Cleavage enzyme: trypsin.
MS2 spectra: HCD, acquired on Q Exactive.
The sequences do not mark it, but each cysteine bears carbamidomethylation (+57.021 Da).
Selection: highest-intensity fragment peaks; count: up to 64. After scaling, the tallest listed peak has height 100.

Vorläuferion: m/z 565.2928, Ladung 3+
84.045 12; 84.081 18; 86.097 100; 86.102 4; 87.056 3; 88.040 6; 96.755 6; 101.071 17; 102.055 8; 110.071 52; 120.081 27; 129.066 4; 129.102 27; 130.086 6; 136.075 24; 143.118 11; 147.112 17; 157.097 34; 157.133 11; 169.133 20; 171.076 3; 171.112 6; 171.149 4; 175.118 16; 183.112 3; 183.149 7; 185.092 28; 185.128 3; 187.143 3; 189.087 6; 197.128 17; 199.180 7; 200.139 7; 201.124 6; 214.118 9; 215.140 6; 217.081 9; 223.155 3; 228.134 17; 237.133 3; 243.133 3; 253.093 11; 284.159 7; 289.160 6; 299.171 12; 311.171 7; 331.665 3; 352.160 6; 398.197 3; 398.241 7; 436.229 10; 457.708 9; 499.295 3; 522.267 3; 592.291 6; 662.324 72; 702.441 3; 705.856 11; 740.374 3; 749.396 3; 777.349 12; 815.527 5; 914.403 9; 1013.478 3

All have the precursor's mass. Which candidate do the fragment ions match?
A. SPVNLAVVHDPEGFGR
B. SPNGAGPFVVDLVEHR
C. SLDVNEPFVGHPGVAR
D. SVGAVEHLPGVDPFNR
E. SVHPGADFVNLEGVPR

SPVNLAVVHDPEGFGR (A). Matched b and y ions: 13 for A, 2 for B, 3 for C, 3 for D and 2 for E.

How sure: 0.99
Fragment assignments: 175.118 [y1], 436.229 [y4], 662.324 [y6], 331.665 [y6^2+], 777.349 [y7], 914.403 [y8], 457.708 [y8^2+], 1013.478 [y9], 592.291 [y11^2+], 705.856 [y13^2+], 185.092 [b2], 284.159 [b3], 398.197 [b4], 157.097 [a2], 143.118 [int(AV-28)], 157.133 [int(LA-28)], 169.133 [int(PV-28)], 171.112 [int(AV)], 185.128 [int(LA)], 197.128 [int(PV)], 200.139 [int(NL-28)], 214.118 [int(VN)], 228.134 [int(NL)], 237.133 [int(VH)], 253.093 [int(HD)], 299.171 [int(NLA)], 311.171 [int(PVN)], 352.160 [int(VHD)], 398.241 [int(VNLA)], 84.045 [imm E-18], 86.097 [imm L/I], 87.056 [imm N], 88.040 [imm D], 102.055 [imm E], 110.071 [imm H], 120.081 [imm F]